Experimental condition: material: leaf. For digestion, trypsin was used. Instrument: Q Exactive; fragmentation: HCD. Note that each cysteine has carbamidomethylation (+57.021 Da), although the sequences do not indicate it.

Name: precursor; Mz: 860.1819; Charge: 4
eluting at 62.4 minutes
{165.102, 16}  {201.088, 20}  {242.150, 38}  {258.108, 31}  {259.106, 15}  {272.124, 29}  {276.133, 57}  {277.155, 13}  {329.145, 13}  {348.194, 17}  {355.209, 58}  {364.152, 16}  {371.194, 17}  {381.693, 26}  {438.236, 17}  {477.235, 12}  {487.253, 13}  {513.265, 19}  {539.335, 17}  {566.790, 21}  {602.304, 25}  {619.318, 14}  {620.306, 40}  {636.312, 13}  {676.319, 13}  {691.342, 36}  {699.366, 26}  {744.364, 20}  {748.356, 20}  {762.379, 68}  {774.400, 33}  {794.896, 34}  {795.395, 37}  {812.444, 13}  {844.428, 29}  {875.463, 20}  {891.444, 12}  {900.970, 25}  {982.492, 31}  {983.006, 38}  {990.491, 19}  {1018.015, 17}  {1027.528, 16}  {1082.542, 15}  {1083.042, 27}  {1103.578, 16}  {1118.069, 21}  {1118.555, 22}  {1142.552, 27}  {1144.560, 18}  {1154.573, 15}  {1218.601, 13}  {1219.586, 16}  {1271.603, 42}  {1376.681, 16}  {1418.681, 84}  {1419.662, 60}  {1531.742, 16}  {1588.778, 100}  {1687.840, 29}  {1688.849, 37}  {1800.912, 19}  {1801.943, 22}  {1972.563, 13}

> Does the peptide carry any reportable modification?
Nope.

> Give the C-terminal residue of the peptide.
The residue is lysine (K).

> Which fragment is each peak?
355.209 y3, 539.335 y5, 699.366 y6, 812.444 y7, 1027.528 y9, 1142.552 y10, 1271.603 y11, 636.312 y11 2+, 1418.681 y12, 1531.742 y13, 1588.778 y14, 794.896 y14 2+, 1687.840 y15, 844.428 y15 2+, 1800.912 y16, 900.970 y16 2+, 982.492 y17 2+, 1018.015 y18 2+, 1082.542 y19 2+, 1118.069 y20 2+, 276.133 b2, 620.306 b6, 691.342 b7, 762.379 b8, 875.463 b9, 1144.560 y21-H2O 2+, 259.106 b2-NH3, 602.304 b6-H2O, 744.364 b8-H2O, 201.088 internal EA, 242.150 internal LQ, 258.108 internal QE, 272.124 internal EAA, 277.155 internal YL, 329.145 internal QEA, 348.194 internal AYL, 364.152 internal EAY, 371.194 internal LQE, 477.235 internal EAYL, 795.395 y14 2+ 13C, 1083.042 y19 2+ 13C, 1688.849 y15 13C

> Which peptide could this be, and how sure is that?
FQSSAVAALQEAAEAYLVGLFEDTNLCAIHAK
Certainty: 0.99

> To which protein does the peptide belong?
Histone H3.2 (B34, Q76MV0, Nicotiana tabacum), residues 85 to 116 (not unique: other genes encoding it, 1).

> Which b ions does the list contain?
b2, b6, b7, b8 and b9.

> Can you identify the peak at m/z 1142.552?
The peak at m/z 1142.552 belongs to y10, i.e. the last 10 residues (DTNLCAIHAK), charge 1+.

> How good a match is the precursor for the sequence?
The theoretical m/z is 860.1816, which gives an error of +0.3 ppm.